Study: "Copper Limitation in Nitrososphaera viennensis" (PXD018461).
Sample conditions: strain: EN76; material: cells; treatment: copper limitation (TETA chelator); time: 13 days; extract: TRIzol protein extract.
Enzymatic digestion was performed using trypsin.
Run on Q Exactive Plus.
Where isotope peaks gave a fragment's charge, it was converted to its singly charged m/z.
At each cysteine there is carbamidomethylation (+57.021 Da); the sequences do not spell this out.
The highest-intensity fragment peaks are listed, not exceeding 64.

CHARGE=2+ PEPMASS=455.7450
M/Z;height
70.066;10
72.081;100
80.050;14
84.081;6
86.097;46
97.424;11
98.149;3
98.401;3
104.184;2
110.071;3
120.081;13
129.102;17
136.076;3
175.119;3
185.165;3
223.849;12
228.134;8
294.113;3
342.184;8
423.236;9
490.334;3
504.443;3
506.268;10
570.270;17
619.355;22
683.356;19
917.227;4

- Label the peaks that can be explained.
  imm V = 72.081, imm L/I = 86.097, imm F = 120.081, y1 = 175.119, b3 = 228.134, y5++ = 342.184, y3 = 423.236, y4 = 570.270, y5-CH4SO = 619.355, y5 = 683.356

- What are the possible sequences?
  AGVIM(+15.99)FTR [0.99]

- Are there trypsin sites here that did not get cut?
  No site was missed.